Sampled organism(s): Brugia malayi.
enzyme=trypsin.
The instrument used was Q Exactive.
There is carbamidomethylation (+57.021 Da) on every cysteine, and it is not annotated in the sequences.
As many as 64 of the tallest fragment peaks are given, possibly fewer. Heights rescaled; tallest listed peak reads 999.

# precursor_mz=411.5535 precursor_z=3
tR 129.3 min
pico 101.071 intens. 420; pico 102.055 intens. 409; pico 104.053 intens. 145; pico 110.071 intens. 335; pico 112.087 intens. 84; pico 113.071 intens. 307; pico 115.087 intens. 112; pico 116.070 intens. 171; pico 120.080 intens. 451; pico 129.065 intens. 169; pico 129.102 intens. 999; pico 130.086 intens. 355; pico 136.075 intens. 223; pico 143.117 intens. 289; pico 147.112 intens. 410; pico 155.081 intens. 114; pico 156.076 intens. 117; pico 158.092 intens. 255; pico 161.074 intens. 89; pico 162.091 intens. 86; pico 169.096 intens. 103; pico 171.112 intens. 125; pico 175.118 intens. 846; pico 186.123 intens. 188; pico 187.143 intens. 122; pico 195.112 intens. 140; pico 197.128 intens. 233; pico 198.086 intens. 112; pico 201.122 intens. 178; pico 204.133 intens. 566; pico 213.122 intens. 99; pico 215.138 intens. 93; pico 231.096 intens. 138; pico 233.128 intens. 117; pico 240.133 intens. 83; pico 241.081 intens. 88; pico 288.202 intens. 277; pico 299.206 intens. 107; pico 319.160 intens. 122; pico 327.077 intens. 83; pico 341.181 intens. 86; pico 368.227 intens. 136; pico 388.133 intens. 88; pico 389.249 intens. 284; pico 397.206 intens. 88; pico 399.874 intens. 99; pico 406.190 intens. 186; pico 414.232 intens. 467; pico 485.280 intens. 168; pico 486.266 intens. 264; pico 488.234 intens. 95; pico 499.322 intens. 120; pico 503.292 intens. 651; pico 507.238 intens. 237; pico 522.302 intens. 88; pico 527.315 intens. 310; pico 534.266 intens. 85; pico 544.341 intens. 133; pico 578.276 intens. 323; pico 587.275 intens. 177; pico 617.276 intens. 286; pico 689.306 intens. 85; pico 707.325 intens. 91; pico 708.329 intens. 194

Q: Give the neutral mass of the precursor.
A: It comes to 1231.639 Da, via (m/z − 1.00728) × 3.

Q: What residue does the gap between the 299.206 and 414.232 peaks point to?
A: The spacing of 115.026 matches aspartate (D), whose residue mass is 115.027.

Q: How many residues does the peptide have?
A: 12 residues long.

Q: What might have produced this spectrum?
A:
- KGLDIQATSDGK (99%)

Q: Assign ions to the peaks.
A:
imm(Q) 101.071
y1-H2O 129.102
y1-NH3 130.086
y1 147.112
b2-NH3 169.096
b2 186.123
y2 204.133
b3 299.206
y3 319.160
b4-NH3 397.206
y4 406.190
b4 414.232
a5 499.322
y5 507.238
b5 527.315
y6 578.276
y7-NH3 689.306
Probably co-isolated: KTEEEINTLR, charge 3, m/z 411.55; its peaks: y1 175.118, y2 288.202, y3 389.249, b4 488.234, y4 503.292, b5 617.276